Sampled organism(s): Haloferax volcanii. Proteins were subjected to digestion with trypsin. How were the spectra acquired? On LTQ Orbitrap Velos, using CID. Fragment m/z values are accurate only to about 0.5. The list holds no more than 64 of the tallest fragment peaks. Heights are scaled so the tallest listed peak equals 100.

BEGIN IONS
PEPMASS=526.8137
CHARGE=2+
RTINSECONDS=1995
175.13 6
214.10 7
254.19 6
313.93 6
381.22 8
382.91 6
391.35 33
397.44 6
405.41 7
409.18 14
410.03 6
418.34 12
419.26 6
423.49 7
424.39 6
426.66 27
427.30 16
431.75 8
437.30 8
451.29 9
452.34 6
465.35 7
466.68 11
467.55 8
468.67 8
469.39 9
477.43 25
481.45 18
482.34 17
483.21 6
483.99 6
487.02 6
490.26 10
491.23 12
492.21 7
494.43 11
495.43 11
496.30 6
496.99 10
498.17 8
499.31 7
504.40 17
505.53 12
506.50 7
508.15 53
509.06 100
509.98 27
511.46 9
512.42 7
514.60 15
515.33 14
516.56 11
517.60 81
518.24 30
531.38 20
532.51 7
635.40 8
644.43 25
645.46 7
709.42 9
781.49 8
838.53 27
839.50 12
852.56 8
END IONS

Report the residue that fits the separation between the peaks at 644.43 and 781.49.
Spacing 137.06 -> histidine (H), residue mass 137.06.

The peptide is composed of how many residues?
10 residues.

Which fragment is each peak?
175.13 y_1 | 214.10 y_2-H2O | 254.19 b_3-H2O | 381.22 a_4 | 391.35 y_7++ or b_4-H2O | 409.18 b_4 | 418.34 y_4 | 477.43 y_9++ | 504.40 b_5-H2O | 517.60 precursor-H2O++ | 531.38 y_5 | 532.51 y_5 M+1 | 635.40 b_6 | 644.43 y_6 | 645.46 y_6 M+1 | 781.49 y_7 | 852.56 y_8

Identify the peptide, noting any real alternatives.
VTAHILSVGR
Conf.: 0.99

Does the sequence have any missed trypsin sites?
Count: 0.

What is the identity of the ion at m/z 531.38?
m/z 531.38 represents y_5, namely the last 5 residues (LSVGR), charge 1+.

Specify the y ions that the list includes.
y1, y4, y5, y6, y7, y8 and y9.